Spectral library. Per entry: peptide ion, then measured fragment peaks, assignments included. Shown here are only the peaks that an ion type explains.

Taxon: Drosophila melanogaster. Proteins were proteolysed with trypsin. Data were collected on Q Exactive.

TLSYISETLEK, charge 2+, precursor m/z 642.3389
102.055	1	immonium E
129.102	9	y1-H2O
130.087	12	y1-NH3
136.076	8	immonium Y
147.113	10	y1
187.144	100	a2
201.123	3	int. LS
215.139	29	b2
217.081	2	int. SE
223.107	12	int. SY-CO
251.103	7	int. SY
258.144	4	y2-H2O
276.155	5	y2
284.160	10	b3-H2O
300.118	4	int. SET-H2O
302.171	7	b3
318.129	3	int. SET
346.177	2	int. LSY-H2O
364.187	2	int. LSY
389.240	4	y3
431.214	2	int. ISET
447.222	4	b4-H2O
490.290	13	y4
601.316	6	y5-H2O
619.332	2	y5
706.359	39	y6
819.448	30	y7
982.514	12	y8
1051.523	3	y9-H2O
1069.542	61	y9
Certainty: 0.99